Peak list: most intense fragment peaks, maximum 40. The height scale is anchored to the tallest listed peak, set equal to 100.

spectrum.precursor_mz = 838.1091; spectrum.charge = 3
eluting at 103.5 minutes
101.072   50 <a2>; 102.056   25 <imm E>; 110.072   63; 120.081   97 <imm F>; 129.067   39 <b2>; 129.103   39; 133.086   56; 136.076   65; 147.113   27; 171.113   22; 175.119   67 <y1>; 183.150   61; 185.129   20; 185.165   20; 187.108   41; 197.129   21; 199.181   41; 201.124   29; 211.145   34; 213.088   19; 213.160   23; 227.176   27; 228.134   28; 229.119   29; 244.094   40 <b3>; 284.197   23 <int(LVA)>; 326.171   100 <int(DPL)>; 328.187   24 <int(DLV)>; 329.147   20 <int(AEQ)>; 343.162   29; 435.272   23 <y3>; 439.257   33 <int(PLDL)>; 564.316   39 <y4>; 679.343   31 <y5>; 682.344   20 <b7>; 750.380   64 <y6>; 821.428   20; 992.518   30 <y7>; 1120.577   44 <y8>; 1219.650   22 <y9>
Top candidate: AGDPLDLVALAEQVQK(+114.04)ADEFIR - firm, 99%
Mods: a diglycine remnant of ubiquitin on K16 | Chemical formula: C110H178N30O37 | Calculated monoisotopic mass: 2511.2969 Da | Explained intensity: 53% | Cleavages seen: 11 of 21 | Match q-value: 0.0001 | Species: Homo sapiens | Measured neutral mass: 2511.305 Da | Order taken from the database: A1-G2, P4-L7, V8-Q13, F20-I21

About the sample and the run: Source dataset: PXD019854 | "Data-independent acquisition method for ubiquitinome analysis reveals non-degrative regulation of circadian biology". The origin of the sample is Homo sapiens. Sample conditions: strain: U2OS; material: cells; treatment: MG132 (proteasome inhibitor); dose: 10 µM; time: 4 h; medium: DMEM with 10% fetal bovine serum; extract: diGly (K-ε-GG) antibody enrichment; fraction: pool P1. Enzyme: trypsin. Acquired on Q Exactive with HCD.